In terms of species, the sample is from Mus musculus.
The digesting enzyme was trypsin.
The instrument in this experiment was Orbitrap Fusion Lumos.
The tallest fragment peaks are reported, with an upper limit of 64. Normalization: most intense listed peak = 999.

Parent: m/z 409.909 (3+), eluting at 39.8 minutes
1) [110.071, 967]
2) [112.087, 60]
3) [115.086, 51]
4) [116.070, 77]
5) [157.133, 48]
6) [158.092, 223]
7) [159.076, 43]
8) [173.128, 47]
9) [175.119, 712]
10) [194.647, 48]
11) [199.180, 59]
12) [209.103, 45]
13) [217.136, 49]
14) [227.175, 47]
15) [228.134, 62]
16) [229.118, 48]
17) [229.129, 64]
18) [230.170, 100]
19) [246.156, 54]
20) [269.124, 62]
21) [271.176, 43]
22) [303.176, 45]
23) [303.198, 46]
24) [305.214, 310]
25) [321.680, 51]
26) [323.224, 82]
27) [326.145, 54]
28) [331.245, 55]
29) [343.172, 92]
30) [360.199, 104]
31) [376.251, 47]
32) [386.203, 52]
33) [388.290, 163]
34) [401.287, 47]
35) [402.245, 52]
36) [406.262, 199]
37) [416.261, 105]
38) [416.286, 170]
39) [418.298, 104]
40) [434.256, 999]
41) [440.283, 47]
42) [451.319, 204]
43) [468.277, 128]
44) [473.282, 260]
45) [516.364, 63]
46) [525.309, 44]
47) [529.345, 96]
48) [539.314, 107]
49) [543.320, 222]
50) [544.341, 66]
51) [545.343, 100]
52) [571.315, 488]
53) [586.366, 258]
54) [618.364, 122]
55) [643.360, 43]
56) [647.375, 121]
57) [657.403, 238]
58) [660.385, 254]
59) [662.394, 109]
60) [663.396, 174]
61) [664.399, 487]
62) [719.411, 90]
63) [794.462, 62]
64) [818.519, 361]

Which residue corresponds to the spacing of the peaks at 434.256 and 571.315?
Subtraction gives 137.059, which matches the residue mass of histidine (H) (137.059).

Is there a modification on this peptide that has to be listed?
Yes, report a TMTpro tag on the N-terminus.

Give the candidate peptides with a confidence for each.
[+304.2071]-EHALLNAR
Reliability: 0.99

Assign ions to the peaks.
110.071	Imm-H
112.087	Imm-R-17
158.092	y1-17
175.119	y1
199.180	int LL-28
209.103	int HA
227.175	int LL
228.134	int LN
229.129	y2-17
246.156	y2
305.214	cleaved tag
321.680	b3^2
343.172	y3-17
360.199	y3
406.262	a1
434.256	b1
473.282	y4
543.320	a2
571.315	b2
586.366	y5
657.403	y6
794.462	y7

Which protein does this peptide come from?
Activating signal cointegrator 1 complex subunit 3 (Ascc3, E9PZJ8), residues 378 to 385.

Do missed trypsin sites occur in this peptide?
No site was missed.

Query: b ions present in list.
b1, b2 and b3.